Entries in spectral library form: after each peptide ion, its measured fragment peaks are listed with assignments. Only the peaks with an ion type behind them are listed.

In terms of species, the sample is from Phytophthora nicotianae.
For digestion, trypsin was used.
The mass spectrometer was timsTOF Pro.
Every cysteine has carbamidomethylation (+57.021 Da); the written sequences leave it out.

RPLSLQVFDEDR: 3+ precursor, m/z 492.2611
247.144 2 internal-VF
419.193 6 y3
454.279 20 b4
534.219 47 y4
567.365 50 b5
678.394 2 b6-NH3
681.288 100 y5
695.419 66 b6
762.348 4 y6-H2O
780.355 44 y6
794.491 24 b7
891.386 13 y7-NH3
Chance of being right: 99%

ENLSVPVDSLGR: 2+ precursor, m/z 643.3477
339.164 2 b3-H2O
357.181 1 b3
372.209 2 y7^2
426.204 11 b4-H2O
432.258 1 y4
513.280 2 y10-NH3^2
515.283 1 a5
525.272 8 b5-H2O
543.283 4 b5
547.283 4 y5
640.338 2 b6
646.360 3 y6
726.378 2 y7-NH3
743.406 100 y7
842.477 9 y8
854.423 3 b8
929.507 15 y9
1042.591 5 y10
Chance of being right: 99%

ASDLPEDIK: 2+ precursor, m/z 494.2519
256.093 2 b3-H2O
274.106 6 b3
342.128 10 internal-PED
358.200 2 y3-NH3
375.228 3 y3
387.188 1 b4
455.214 8 internal-DLPE
458.735 1 y8^2
485.247 1 parent-H2O^2
504.264 4 y4
583.314 2 y5-H2O
601.320 100 y5
696.386 2 y6-H2O
714.403 31 y6
811.423 1 y7-H2O
829.432 48 y7
916.466 25 y8
Chance of being right: 99%